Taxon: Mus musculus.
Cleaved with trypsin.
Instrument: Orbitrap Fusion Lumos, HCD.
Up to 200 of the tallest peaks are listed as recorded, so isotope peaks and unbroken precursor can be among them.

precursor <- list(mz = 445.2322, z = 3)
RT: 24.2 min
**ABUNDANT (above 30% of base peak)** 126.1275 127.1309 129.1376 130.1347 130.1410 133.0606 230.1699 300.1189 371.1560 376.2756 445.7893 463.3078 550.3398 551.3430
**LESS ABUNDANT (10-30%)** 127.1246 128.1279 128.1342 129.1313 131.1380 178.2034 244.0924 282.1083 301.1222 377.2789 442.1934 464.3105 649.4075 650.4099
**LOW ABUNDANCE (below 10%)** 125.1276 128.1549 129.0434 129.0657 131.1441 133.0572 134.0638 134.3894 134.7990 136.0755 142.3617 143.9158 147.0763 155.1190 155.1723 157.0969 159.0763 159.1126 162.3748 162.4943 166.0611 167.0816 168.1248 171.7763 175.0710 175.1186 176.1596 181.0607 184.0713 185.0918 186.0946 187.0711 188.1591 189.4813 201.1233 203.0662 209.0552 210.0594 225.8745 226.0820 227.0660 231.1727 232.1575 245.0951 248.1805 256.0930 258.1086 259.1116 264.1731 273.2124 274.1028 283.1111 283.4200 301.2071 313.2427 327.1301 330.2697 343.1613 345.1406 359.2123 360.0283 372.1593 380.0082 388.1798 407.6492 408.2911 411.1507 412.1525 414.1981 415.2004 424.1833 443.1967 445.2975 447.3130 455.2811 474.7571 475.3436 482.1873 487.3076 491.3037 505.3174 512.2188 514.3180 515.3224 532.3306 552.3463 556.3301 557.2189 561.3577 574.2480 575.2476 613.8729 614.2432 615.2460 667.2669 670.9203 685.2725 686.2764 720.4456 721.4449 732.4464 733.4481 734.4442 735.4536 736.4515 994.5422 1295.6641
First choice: DQPSDAAVSSK[+229.1629]
Reliability: firm
Elemental formula: C52[13C]4H93N14[15N]O22
Theoretical neutral mass: 1332.6724 Da
Precursor error: +1.8 ppm
Matched intensity: 68%
Bonds covered: 6 of 10
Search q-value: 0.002
Species: Mus musculus
Observed mass: 1332.675 Da
Order taken from the database: D1-Q2, P3-A6
Assigned peaks: 550.3398 [y3], 376.2756 [y1], 463.3078 [y2], 551.3430 [y3 13C], 230.1699 [tag ion], 130.1410 [tag reporter], 300.1189 [internal PSD], 129.1376 [tag reporter], 371.1560 [internal PSDA], 130.1347 [tag reporter], 127.1309 [tag reporter], 126.1275 [tag reporter], 128.1342 [tag reporter], 464.3105 [y2 13C], 128.1279 [tag reporter], 442.1934 [internal PSDAA], 131.1380 [tag reporter], 377.2789 [y1 13C], 301.1222 [internal PSD 13C], 244.0924 [b2], 282.1083 [internal PSD-H2O], 649.4075 [y4], 129.1313 [tag reporter], 127.1246 [tag reporter], 372.1593 [internal PSDA 13C], 227.0660 [b2-NH3], 274.1028 [internal SDA], 226.0820 [b2-H2O], 411.1507 [b4-NH3], 232.1575 [y2^2+], 258.1086 [internal DAA], 614.2432 [b6], 231.1727 [tag ion 13C], 245.0951 [b2 13C], 443.1967 [internal PSDAA 13C], 720.4456 [y5], 445.2975 [y2-H2O], 615.2460 [b6 13C], 532.3306 [y3-H2O], 283.1111 [internal PSD-H2O 13C], 345.1406 [internal SDAA], 685.2725 [b7], 552.3463 [y3 13C2], 686.2764 [b7 13C], 667.2669 [b7-H2O], 412.1525 [b4-NH3 13C], 256.0930 [internal SDA-H2O], 131.1441 [tag reporter]